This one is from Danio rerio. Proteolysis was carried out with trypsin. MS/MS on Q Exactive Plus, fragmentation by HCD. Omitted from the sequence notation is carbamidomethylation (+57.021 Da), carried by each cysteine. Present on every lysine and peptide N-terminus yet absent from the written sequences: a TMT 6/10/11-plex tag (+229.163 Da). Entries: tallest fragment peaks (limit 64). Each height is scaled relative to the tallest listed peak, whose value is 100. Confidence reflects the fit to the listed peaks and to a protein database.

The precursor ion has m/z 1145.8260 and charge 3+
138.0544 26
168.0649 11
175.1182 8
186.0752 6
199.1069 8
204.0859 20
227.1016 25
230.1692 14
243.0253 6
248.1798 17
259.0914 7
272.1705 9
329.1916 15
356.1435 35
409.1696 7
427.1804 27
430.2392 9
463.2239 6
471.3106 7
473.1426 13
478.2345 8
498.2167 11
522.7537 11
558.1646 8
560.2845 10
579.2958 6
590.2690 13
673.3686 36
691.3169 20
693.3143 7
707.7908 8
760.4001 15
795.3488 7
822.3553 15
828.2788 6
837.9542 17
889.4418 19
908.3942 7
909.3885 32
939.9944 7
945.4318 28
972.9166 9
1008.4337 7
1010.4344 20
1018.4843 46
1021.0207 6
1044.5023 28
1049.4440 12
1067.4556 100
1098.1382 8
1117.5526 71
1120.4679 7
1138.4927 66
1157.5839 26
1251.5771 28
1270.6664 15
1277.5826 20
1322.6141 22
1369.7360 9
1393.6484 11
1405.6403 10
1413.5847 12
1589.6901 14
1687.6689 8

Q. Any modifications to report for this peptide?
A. Yes. Modification list: phosphorylation on S11.

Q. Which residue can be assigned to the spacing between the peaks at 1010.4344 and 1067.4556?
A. Observed 57.0212, residue mass 57.0215, matched to glycine (G).

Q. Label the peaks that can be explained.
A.
175.1182 → y1
272.1705 → y2
329.1916 → y3
430.2392 → y4
590.2690 → y5
691.3169 → y6
822.3553 → y7
909.3885 → y8
1010.4344 → y9
1067.4556 → y10
1138.4927 → y11
1251.5771 → y12
1322.6141 → y13
1393.6484 → y14
560.2845 → b3
673.3686 → b4
760.4001 → b5
889.4418 → b6
1018.4843 → b7
1117.5526 → b8
1277.5826 → b9
1405.6403 → b10
1687.6689 → b12
1049.4440 → y10-H2O
1589.6901 → b12-H3PO4
199.1069 → int(PE-CO)
227.1016 → int(PE)
259.0914 → int(EE)
356.1435 → int(PEE)
427.1804 → int(PEEA)
498.2167 → int(PEEAA)
230.1692 → whole tag

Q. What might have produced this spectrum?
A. ENSISEEVCQS[Phospho]DPEEAALAGTSMTCTGPR
Confidence: secure, 99%

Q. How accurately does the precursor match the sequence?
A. Theory gives m/z 1145.8245; the error is then +1.3 ppm.

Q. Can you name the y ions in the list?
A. y1, y2, y3, y4, y5, y6, y7, y8, y9, y10, y11, y12, y13 and y14.

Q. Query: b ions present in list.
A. b3, b4, b5, b6, b7, b8, b9, b10 and b12.